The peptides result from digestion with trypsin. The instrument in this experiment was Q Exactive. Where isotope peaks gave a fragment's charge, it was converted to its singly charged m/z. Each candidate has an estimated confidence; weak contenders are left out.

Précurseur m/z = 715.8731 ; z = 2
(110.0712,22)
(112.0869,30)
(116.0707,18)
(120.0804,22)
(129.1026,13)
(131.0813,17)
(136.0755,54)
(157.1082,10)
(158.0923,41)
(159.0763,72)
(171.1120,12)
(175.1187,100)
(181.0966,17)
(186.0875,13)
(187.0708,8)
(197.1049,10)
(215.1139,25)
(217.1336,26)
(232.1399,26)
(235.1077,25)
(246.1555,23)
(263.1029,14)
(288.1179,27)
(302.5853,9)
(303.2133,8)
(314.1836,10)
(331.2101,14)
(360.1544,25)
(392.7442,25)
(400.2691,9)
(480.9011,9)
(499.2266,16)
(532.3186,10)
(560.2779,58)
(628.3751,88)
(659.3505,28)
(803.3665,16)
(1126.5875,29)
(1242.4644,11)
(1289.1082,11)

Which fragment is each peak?
175.12 (y1 +R) | 232.14 (y2 +G) | 331.21 (y3 +V) | 628.38 (y6 +PVT) | 392.74 (y7^2 +R) | 159.08 (b2 +TG) | 288.12 (b3 +E) | 803.37 (b7) | 157.11 (y1-H2O) | 158.09 (y1-NH3) | 215.11 (y2-NH3) | 314.18 (y3-NH3) | 1126.59 (y10-NH3) | 131.08 (a2) | 187.07 (int GE) | 235.11 (int FD-CO) | 263.10 (int FD) | 360.15 (int PFD) | 112.09 (imm(R-NH3)) | 120.08 (imm(F))

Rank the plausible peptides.
TGEPFDRPVTVGR
Probability: 99%